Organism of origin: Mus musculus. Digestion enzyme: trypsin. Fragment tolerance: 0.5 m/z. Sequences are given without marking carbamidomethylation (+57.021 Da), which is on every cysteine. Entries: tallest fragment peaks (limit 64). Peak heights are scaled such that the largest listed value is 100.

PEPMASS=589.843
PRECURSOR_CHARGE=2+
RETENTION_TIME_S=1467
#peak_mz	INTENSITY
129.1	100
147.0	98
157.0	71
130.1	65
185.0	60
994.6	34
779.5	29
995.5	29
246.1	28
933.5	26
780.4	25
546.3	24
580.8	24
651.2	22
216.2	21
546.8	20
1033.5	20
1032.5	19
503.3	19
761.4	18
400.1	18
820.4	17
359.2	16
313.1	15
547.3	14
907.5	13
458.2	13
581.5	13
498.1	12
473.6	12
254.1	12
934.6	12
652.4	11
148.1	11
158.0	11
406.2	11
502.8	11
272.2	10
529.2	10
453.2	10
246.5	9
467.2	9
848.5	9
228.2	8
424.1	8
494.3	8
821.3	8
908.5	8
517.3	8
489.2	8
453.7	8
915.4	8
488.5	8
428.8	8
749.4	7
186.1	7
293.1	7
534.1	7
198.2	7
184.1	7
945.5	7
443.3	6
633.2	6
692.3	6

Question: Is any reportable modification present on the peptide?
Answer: No, nothing to report.

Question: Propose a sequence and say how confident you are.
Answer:
* SPSKKYELVK, 99%

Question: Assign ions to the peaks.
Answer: 129.1 [y1-H2O]; 147.0 [y1]; 157.0 [a2]; 185.0 [b2]; 994.6 [y8]; 779.5 [y6]; 246.1 [y2]; 933.5 [b8]; 546.3 [y9++]; 580.8 [precursor-H2O++]; 651.2 [y5]; 1032.5 [b9]; 761.4 [y6-H2O]; 400.1 [b4]; 820.4 [b7]; 359.2 [y3]; 907.5 [y7]; 254.1 [b3-H2O]; 934.6 [b8 iso1]; 652.4 [y5 iso1]; 272.2 [b3]; 228.2 [y2-H2O]; 821.3 [b7 iso1]; 908.5 [y7 iso1]; 915.4 [b8-H2O]; 633.2 [y5-H2O]

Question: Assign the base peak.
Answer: The peak at m/z 129.1 is assigned to y1-H2O, which represents the last residue (K), charge 1+ after loss of water.

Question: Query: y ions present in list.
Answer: y1, y2, y3, y5, y6, y7, y8 and y9.

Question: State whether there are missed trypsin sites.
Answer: Missed cleavages: 2; C-terminal to K4 and K5.